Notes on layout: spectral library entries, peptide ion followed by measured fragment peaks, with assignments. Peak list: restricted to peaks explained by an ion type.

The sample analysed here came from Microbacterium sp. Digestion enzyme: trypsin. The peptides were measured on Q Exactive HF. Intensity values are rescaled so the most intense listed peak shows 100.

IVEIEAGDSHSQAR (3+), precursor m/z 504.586
185.165|100 "a2"
110.072|62 "imm H"
213.162|46 "b2"
928.425|40 "y9"
685.336|35 "y6"
175.119|17 "y1"
461.247|16 "y4"
1057.469|16 "y10"
857.383|14 "y8"
342.202|12 "b3"
Confidence: high, 99%

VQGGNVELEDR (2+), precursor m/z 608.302
988.469|100 "y9"
228.134|19 "b2"
211.108|18 "b2-NH3"
175.119|17 "y1"
661.310|16 "y5"
532.273|8 "y4"
931.437|7 "y8"
549.766|7 "y10-H2O++"
290.146|6 "y2"
439.193|5 "b5-NH3"
760.387|4 "y6"
Confidence: high, 99%

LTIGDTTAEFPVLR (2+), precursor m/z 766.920
1205.615|100 "y11"
187.143|68 "a2"
932.523|58 "y8"
631.389|53 "y5"
484.321|52 "y4"
215.138|30 "b2"
831.473|28 "y7"
1033.565|25 "y9"
1318.703|21 "y12"
175.118|18 "y1"
274.104|16 "int. GDT"
760.442|16 "y6"
197.129|15 "b2-H2O"
Confidence: high, 99%

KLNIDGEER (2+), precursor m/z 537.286
84.081|100 "imm K-NH3"
832.379|85 "y7"
945.457|52 "y8"
175.119|38 "y1"
490.225|38 "y4"
605.250|26 "y5"
304.161|14 "y2"
101.108|9 "a1"
Confidence: fairly high, 90%